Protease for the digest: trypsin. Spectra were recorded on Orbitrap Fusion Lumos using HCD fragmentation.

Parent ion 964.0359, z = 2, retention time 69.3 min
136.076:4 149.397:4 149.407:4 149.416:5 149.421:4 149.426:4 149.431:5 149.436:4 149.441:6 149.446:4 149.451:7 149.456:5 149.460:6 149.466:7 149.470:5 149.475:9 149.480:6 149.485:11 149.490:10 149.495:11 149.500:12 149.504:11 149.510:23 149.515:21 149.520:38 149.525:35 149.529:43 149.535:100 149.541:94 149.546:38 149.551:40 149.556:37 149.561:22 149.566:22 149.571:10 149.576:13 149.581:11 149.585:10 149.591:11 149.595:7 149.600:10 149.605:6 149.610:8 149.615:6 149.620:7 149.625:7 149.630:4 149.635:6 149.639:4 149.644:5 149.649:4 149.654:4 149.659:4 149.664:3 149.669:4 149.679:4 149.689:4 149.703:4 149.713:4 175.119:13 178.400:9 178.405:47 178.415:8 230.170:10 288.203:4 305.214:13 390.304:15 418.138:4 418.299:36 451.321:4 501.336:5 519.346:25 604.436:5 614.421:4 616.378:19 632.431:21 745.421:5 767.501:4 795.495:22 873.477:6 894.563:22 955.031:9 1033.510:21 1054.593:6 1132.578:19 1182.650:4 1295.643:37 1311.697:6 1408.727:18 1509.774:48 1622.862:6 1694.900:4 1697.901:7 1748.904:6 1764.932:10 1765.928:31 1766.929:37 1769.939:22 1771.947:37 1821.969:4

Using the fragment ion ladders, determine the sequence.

The precursor's neutral mass is 1926.057 Da, given m/z 964.0359 and charge 2+.

For the y series, read from the C-terminus and start from water plus a proton (19.018):
y1 175.119: +156.101 = R
y2 288.203: +113.084 = L/I
y? 616.378: +328.175 = residues left unassigned
y? 745.421: +129.043 = E
y? 873.477: +128.056 = Q
y? 1033.510: +160.033 = C(+57.02)
y? 1132.578: +99.068 = V
y? 1295.643: +163.065 = Y
y? 1408.727: +113.084 = L/I
y? 1509.774: +101.047 = T
The gap from the last y ion to the whole peptide (MH+) is 417.29, which corresponds to L/I with the terminal +304.21

b fragments, read from the N-terminus, starting with one proton (1.007):
b1 418.299: +417.292 = L/I with the terminal +304.21
b2 519.346: +101.047 = T
b3 632.431: +113.085 = L/I
b4 795.495: +163.064 = Y
b5 894.563: +99.068 = V
b6 1054.593: +160.030 = C(+57.02)
b7 1182.650: +128.057 = Q
b8 1311.697: +129.047 = E

From these steps alone: [TMTpro]-LTLYVC[Carbamidomethyl]QE<gap 328.175>LR. Each L may be isoleucine.

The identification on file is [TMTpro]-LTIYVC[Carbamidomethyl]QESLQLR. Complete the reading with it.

Gap 328.175 -> SLQ (328.175)
Peptide mass: 1926.057 Da (calculated).

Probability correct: 0.99
Ion assignments:
  136.076 immonium Y
  175.119 y1
  288.203 y2
  305.214 cleaved tag
  390.304 a1
  418.138 internal C[Carbamidomethyl]QE
  418.299 b1
  501.336 b2-H2O
  519.346 b2
  604.436 a3
  614.421 b3-H2O
  616.378 y5
  632.431 b3
  745.421 y6
  767.501 a4
  795.495 b4
  873.477 y7
  894.563 b5
  955.031 p-H2O²⁺
  1033.510 y8
  1054.593 b6
  1132.578 y9
  1182.650 b7
  1295.643 y10
  1311.697 b8
  1408.727 y11
  1509.774 y12